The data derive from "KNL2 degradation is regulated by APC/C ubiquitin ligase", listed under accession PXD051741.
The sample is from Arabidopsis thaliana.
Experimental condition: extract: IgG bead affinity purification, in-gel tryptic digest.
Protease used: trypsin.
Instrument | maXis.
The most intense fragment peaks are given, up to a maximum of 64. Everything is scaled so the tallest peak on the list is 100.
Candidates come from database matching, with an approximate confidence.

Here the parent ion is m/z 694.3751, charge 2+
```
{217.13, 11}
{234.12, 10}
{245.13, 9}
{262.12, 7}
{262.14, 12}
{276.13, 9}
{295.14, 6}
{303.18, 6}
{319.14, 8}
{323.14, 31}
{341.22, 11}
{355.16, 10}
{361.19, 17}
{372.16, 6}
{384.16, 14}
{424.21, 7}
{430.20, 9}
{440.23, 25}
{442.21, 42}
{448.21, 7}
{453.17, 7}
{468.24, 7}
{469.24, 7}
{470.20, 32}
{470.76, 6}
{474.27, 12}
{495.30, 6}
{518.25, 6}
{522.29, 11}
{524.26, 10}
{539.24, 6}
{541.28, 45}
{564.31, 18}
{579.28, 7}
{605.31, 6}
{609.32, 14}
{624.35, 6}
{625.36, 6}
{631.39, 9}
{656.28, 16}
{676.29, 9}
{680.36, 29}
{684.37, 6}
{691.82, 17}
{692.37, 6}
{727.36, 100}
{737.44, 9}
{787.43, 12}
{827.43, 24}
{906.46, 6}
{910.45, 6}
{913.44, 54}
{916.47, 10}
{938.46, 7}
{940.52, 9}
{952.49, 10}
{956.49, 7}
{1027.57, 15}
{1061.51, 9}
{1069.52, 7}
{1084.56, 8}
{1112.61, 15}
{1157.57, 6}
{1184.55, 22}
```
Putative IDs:
* FQFDLIQAIHR - 90%
Mods: none | Error: -3.7 ppm | Bonds covered: 3 of 10 | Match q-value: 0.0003
Ion assignments:
```
{217.13, 11} <?>
{234.12, 10} <?>
{245.13, 9} <?>
{262.12, 7} <?>
{262.14, 12} <?>
{276.13, 9} <b2>
{295.14, 6} <?>
{303.18, 6} <?>
{319.14, 8} <?>
{323.14, 31} <?>
{341.22, 11} <?>
{355.16, 10} <?>
{361.19, 17} <?>
{372.16, 6} <?>
{384.16, 14} <?>
{424.21, 7} <?>
{430.20, 9} <?>
{440.23, 25} <?>
{442.21, 42} <?>
{448.21, 7} <?>
{453.17, 7} <?>
{468.24, 7} <?>
{469.24, 7} <?>
{470.20, 32} <?>
{470.76, 6} <?>
{474.27, 12} <y8-H2O(2+)>
{495.30, 6} <?>
{518.25, 6} <?>
{522.29, 11} <?>
{524.26, 10} <?>
{539.24, 6} <?>
{541.28, 45} <?>
{564.31, 18} <?>
{579.28, 7} <?>
{605.31, 6} <?>
{609.32, 14} <?>
{624.35, 6} <y5>
{625.36, 6} <?>
{631.39, 9} <?>
{656.28, 16} <?>
{676.29, 9} <?>
{680.36, 29} <?>
{684.37, 6} <?>
{691.82, 17} <?>
{692.37, 6} <?>
{727.36, 100} <?>
{737.44, 9} <y6>
{787.43, 12} <?>
{827.43, 24} <?>
{906.46, 6} <?>
{910.45, 6} <?>
{913.44, 54} <?>
{916.47, 10} <?>
{938.46, 7} <?>
{940.52, 9} <?>
{952.49, 10} <?>
{956.49, 7} <?>
{1027.57, 15} <?>
{1061.51, 9} <?>
{1069.52, 7} <?>
{1084.56, 8} <?>
{1112.61, 15} <y9>
{1157.57, 6} <?>
{1184.55, 22} <?>
```